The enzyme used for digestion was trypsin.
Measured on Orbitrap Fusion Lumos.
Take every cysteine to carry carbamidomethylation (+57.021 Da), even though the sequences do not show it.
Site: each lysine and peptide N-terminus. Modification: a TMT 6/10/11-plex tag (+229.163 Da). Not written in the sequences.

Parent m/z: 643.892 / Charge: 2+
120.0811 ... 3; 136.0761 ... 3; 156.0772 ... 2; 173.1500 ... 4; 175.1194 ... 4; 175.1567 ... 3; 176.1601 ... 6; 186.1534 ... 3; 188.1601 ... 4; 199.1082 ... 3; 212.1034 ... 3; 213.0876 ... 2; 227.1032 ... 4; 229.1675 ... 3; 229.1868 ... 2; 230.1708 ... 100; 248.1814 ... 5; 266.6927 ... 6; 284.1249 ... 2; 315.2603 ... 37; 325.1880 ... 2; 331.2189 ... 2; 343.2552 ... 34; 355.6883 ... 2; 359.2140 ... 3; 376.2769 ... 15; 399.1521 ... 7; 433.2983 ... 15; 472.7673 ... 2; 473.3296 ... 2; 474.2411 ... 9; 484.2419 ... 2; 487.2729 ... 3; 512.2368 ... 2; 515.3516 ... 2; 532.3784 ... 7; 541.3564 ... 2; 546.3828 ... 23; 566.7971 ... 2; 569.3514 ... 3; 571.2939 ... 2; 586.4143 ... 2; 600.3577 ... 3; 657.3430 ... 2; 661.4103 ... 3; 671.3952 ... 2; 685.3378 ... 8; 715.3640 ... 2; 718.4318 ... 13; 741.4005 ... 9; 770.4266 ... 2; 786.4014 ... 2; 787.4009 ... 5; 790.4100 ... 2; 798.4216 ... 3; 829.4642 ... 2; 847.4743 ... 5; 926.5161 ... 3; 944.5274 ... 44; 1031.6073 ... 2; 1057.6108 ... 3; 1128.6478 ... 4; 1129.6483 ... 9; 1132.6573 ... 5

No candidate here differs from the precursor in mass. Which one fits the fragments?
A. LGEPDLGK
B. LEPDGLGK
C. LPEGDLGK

LPEGDLGK (C). Matched b and y ions stand at 8 for A, 9 for B and 11 for C.

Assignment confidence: 0.99
Peak annotations:
- 376.2769: y1+
- 433.2983: y2+
- 546.3828: y3+
- 661.4103: y4+
- 718.4318: y5+
- 847.4743: y6+
- 944.5274: y7+
- 472.7673: y7++
- 343.2552: b1+
- 569.3514: b3+
- 741.4005: b5+
- 829.4642: y6-H2O+
- 926.5161: y7-H2O+
- 315.2603: a1+
- 541.3564: a3+
- 199.1082: internal PE-CO
- 227.1032: internal PE
- 284.1249: internal PEG
- 399.1521: internal PEGD
- 512.2368: internal PEGDL
- 230.1708: intact tag